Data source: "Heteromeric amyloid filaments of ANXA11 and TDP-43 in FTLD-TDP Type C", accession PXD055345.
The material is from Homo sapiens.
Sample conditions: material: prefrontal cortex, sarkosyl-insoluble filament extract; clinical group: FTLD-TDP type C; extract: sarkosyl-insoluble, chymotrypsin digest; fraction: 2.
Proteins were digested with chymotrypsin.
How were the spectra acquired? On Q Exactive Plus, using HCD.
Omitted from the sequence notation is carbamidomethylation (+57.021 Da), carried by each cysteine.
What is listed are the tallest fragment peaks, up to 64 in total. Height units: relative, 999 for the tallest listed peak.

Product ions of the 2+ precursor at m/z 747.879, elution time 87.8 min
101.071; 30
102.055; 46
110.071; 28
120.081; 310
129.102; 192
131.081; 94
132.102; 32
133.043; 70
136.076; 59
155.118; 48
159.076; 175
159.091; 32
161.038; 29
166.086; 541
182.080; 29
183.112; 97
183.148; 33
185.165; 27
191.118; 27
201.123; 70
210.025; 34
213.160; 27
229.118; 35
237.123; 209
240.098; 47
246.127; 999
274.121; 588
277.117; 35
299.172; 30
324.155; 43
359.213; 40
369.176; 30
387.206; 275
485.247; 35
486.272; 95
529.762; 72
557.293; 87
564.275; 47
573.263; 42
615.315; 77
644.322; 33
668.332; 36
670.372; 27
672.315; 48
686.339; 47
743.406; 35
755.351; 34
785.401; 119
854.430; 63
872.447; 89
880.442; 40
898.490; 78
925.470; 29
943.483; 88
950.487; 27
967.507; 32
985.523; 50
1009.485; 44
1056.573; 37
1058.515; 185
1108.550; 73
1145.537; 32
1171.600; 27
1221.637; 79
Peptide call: CIIVEKEADISAF, 99%
Modifications: only the fixed ones; Molecular formula: C66H107N15O22S; Theoretical neutral mass: 1493.7436 Da; Share of listed intensity explained: 74%; Bonds covered: 11 of 12; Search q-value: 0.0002; Observed mass: 1493.743 Da; Residues whose order the peaks leave open: C1-I2
Identified fragments: y1 (166.086) | y2 (237.123) | y3 (324.155) | y8 (880.442) | y9 (1009.485) | y10 (1108.550) | y11 (1221.637) | b2 (274.121) | b3 (387.206) | b4 (486.272) | b5 (615.315) | b6 (743.406) | b7 (872.447) | b8 (943.483) | b9 (1058.515) | b9++ (529.762) | b10 (1171.600) | b8-H2O (925.470) | a1 (133.043) | a2 (246.127) | a3 (359.213) | int SA-CO (131.081) | int SA (159.076) | int IS-H2O (183.112) | int IV-CO (185.165) | int IS (201.123) | int IV (213.160) | int VE (229.118) | imm E (102.055) | imm F (120.081)